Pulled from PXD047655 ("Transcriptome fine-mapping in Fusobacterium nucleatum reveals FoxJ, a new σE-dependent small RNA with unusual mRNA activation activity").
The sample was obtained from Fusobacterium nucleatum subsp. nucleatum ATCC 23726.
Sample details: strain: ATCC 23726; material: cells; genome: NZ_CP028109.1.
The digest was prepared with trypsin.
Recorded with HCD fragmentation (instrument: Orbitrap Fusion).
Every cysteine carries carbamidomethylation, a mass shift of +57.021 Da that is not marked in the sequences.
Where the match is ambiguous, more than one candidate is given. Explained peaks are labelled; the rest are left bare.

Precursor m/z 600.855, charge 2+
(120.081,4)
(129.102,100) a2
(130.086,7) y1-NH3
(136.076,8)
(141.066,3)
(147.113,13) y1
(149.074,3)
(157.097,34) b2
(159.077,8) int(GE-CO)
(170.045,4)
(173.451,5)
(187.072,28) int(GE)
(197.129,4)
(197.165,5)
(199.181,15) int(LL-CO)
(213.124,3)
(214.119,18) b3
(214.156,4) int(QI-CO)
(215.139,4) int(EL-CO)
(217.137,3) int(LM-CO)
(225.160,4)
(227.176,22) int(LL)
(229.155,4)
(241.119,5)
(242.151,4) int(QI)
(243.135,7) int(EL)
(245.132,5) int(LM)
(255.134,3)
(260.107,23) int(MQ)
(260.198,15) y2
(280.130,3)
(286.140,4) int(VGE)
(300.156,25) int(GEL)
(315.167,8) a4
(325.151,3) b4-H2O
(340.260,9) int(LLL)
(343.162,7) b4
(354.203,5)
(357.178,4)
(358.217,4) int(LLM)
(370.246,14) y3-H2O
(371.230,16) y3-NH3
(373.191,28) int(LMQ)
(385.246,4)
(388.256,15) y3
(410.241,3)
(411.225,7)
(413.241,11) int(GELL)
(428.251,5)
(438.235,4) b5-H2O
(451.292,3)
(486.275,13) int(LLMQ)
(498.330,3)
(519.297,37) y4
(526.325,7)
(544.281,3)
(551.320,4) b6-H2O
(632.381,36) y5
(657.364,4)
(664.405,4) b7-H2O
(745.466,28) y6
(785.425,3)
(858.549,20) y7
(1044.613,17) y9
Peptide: GVGELLLMQIK (high)
Mods: none
Calculated monoisotopic mass: 1199.6948 Da
Intensity explained: 85%
Cleavages seen: 9 of 10
Protein match: DNA-directed RNA polymerase subunit beta (rpoB, Q8RHI6)
Position in protein: 413-423
Species: Fusobacterium nucleatum
Stretches of unproven order: G1-V2